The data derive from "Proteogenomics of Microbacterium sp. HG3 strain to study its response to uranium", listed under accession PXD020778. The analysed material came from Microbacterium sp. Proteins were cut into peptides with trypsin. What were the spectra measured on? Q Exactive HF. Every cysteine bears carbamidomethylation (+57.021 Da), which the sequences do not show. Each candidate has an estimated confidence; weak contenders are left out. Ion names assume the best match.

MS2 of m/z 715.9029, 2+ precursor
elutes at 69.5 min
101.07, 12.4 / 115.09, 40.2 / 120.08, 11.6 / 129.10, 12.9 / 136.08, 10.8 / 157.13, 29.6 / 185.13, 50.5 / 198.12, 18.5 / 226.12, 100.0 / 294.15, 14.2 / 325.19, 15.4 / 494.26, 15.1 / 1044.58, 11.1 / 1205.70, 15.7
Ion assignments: 294.15: y2; 494.26: y4; 226.12: b2; 325.19: b3; 129.10: y1-18; 198.12: a2; 101.07: Imm-Q
Best match: PQVADITLVSIM(+15.99)K
Match probability: 0.90
Elemental formula: C63H111N15O20S; Calculated monoisotopic mass: 1429.7851 Da; Error: +4.3 ppm; Matched intensity: 53%; Cleavages seen: 4 of 12; Observed mass: 1429.791 Da; Specificity: one end was not made by the enzyme; Residues the ladder does not order: P1-Q2, A4-V9, S10-I11, M12-K13